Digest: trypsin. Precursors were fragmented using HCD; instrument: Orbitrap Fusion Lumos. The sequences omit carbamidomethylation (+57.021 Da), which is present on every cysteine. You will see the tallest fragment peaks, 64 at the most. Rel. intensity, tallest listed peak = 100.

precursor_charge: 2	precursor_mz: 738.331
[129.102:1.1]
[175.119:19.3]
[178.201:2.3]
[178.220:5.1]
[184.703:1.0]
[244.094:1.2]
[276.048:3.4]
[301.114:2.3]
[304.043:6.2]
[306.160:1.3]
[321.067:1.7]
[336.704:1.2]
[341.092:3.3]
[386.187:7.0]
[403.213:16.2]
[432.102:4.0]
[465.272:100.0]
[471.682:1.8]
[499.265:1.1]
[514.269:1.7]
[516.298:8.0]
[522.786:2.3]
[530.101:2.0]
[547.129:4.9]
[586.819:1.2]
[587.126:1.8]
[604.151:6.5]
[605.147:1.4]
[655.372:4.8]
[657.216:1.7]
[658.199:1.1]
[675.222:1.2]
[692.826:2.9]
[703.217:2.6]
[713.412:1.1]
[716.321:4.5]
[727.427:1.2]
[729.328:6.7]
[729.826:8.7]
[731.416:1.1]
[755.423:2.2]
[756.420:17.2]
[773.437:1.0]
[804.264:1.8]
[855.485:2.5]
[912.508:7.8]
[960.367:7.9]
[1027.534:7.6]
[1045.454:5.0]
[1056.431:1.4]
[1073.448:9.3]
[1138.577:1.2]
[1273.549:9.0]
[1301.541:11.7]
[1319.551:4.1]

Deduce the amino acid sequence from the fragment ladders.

The precursor ion (m/z 738.331, charge 2+) has a neutral mass of 1474.647 Da.

y series | from C-terminus | start H2O + H+ (19.018):
y1 175.119: +156.101 = R
y2 306.160: +131.041 = M
y3 403.213: +97.053 = P
y4 516.298: +113.085 = L/I
Subtract the last y ion from the whole peptide (MH+): 959.36 = unidentified residues

Stepping through the b ions from the N-terminus, beginning from a proton (1.007):
b2 321.067: +320.060 = a gap consistent with C(+57.02) + C(+57.02)
b3 432.102: +111.035 = Q(-17.03)
b4 547.129: +115.027 = D
b5 604.151: +57.022 = G
b6 703.217: +99.066 = V
b7 804.264: +101.047 = T
b8 960.367: +156.103 = R
b9 1073.448: +113.081 = L/I
b11 1301.541: +228.093 = a gap (could be D + L/I, or E + V, or M + P, or N + N, in either order)
Beyond the last b ion, up to the whole peptide (MH+, less water): 156.10 = R

Reading, N- to C-terminus: <gap 320.060>Q(-nh3)DGVTRLPMR (unresolved stretches are given as masses). Leu and Ile weigh the same, so both are written L.

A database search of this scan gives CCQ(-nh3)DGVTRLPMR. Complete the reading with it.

C(cam)C(cam) weighs 320.061, for the gap of 320.060.
Total: 1474.648 Da calculated, 1474.647 Da from the precursor.

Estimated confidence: fairly confident
Peak annotations: y1+ 175.119 | y2+ 306.160 | b2+ 321.067 | y3-NH3+ 386.187 | y3+ 403.213 | b3+ 432.102 | y8++ 465.272 | b8-H2O++ 471.682 | y4-NH3+ 499.265 | y9-NH3++ 514.269 | y4+ 516.298 | y9++ 522.786 | b4-NH3+ 530.101 | b4+ 547.129 | b5-NH3+ 587.126 | b5+ 604.151 | y5-NH3+ 655.372 | a6+ 675.222 | b6+ 703.217 | precursor-H2O++ 729.328 | precursor-NH3++ 729.826 | y6-NH3+ 756.420 | b7+ 804.264 | y7-NH3+ 855.485 | y8-NH3+ 912.508 | b8+ 960.367 | y9-NH3+ 1027.534 | a9+ 1045.454 | b9-NH3+ 1056.431 | b9+ 1073.448 | y10-NH3+ 1138.577 | a11+ 1273.549 | b11+ 1301.541